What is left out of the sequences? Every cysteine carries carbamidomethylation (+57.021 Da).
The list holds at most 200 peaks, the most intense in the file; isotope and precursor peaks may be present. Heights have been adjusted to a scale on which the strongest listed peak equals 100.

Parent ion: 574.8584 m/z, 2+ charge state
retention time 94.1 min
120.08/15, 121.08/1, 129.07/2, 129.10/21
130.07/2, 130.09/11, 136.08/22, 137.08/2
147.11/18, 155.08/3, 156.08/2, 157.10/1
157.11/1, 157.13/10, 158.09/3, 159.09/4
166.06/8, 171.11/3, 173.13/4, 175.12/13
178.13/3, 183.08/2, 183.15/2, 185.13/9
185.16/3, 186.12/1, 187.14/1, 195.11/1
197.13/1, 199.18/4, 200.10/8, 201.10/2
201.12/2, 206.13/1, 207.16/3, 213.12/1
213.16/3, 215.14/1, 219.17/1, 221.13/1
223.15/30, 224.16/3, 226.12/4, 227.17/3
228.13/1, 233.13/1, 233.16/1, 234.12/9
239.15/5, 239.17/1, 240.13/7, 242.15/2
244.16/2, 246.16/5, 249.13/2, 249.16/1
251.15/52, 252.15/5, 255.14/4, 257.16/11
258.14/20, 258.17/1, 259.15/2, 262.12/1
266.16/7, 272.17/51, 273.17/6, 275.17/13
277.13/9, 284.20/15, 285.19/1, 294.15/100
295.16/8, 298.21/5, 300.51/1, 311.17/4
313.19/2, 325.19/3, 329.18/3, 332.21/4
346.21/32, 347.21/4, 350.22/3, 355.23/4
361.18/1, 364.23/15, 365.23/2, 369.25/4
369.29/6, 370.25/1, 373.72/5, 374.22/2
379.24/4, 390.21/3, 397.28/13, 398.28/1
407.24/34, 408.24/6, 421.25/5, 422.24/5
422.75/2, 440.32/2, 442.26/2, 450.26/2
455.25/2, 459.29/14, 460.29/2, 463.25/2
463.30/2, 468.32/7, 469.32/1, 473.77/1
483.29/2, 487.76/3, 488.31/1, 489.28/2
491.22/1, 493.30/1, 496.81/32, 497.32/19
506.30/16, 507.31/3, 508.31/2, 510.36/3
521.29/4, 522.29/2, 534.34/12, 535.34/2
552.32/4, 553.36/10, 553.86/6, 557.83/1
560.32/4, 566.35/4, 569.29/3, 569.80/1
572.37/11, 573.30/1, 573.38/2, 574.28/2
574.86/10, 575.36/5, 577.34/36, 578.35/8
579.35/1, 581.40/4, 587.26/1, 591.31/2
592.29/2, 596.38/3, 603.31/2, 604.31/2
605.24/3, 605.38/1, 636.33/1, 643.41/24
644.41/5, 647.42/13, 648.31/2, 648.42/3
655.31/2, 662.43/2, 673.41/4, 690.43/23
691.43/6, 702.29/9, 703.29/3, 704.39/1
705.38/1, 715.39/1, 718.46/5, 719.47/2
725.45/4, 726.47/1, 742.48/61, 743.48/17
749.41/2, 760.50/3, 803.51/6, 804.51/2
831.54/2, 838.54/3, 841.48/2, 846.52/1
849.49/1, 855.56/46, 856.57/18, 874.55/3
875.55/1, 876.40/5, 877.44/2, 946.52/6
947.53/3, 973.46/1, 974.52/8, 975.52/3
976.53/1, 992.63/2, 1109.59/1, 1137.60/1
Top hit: (+43.01)-LHIVALIAQK, 0.99
Modifications: carbamylation on the N-terminus | Error: -4.8 ppm | Bond coverage: 9 of 9 | Observed mass: 1147.702 Da | Residues whose order the peaks leave open: none
Matched peaks: 129.10 a1, 130.09 y1-NH3, 147.11 y1, 157.10 b1, 157.13 internal AL-CO, 171.11 internal VA, 185.13 internal AL, 185.16 internal IV-CO, 199.18 internal LI-CO, 200.10 internal AQ, 201.10 internal AQ M+1, 213.16 internal IV, 223.15 internal HI-CO, 224.16 internal HI-CO M+1, 227.17 internal LI, 251.15 internal HI, 252.15 internal HI M+1, 257.16 y2-H2O, 258.14 y2-NH3, 259.15 y2-NH3 M+1, 266.16 a2, 275.17 y2, 284.20 internal IVA, 294.15 b2, 295.16 b2 M+1, 298.21 internal ALI, 313.19 internal IAQ, 329.18 y3-NH3, 346.21 y3, 347.21 y3 M+1, 350.22 internal HIV, 369.25 internal ALIA, 370.25 internal ALIA M+1, 379.24 a3, 397.28 internal IVAL, 398.28 internal IVAL M+1, 407.24 b3, 408.24 b3 M+1, 421.25 internal HIVA, 442.26 y4-NH3, 459.29 y4, 460.29 y4 M+1, 488.31 y9-NH3^2+, 493.30 b9-NH3^2+, 496.81 y9^2+, 497.32 y9^2+ M+1, 506.30 b4, 507.31 b4 M+1, 508.31 b4 M+2, 572.37 y5, 573.38 y5 M+1, 574.86 parent^2+, 575.36 parent^2+ M+1, 577.34 b5, 578.35 b5 M+1, 579.35 b5 M+2, 643.41 y6, 644.41 y6 M+1, 662.43 a6, 690.43 b6, 691.43 b6 M+1, 725.45 y7-NH3, 742.48 y7, 743.48 y7 M+1, 803.51 b7, 804.51 b7 M+1, 838.54 y8-NH3, 855.56 y8, 856.57 y8 M+1, 874.55 b8, 875.55 b8 M+1

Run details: Species sampled: Homo sapiens. Sample details: run type: fraction series; strain: HEK293; material: cells; dose: 1 mg peptide; fraction: 06. The peptides result from digestion with trypsin. The peptide ions were fragmented by HCD.